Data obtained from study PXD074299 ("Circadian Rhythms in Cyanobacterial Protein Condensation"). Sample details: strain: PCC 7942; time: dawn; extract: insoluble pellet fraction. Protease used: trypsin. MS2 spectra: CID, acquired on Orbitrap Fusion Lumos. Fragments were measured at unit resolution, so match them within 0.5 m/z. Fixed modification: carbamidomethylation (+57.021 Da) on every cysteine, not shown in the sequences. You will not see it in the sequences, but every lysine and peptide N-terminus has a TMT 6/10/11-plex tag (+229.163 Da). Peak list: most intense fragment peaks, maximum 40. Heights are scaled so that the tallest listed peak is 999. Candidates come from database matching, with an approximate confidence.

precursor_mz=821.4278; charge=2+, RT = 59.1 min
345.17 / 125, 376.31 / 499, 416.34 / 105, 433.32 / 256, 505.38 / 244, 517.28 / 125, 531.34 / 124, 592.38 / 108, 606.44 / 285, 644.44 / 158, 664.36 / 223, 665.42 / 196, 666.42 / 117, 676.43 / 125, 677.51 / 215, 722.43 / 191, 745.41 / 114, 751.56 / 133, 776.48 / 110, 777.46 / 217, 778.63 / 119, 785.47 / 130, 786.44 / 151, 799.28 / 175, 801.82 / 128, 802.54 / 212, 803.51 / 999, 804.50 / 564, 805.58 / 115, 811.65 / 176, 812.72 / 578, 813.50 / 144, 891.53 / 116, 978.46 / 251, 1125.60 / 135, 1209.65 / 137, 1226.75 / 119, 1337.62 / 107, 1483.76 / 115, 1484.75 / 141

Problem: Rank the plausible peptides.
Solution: DATFSSGANEGK
Confidence: 99%
Alternative assignments: n/a

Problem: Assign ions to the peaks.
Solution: 345.17 b1 | 376.31 y1 | 416.34 b2 or y2-NH3 | 433.32 y2 | 517.28 b3 | 664.36 b4 | 676.43 y4 | 751.56 b5 | 786.44 y6-H2O | 804.50 y6 | 805.58 y6 M+1 | 812.72 precursor-H2O++ | 891.53 y7 | 978.46 y8 | 1125.60 y9 | 1209.65 b10 or y10-NH3 | 1226.75 y10

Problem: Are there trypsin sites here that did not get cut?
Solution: There are none.

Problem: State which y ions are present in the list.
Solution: y1, y2, y4, y6, y7, y8, y9 and y10.

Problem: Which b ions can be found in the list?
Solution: b1, b3, b4 and b5.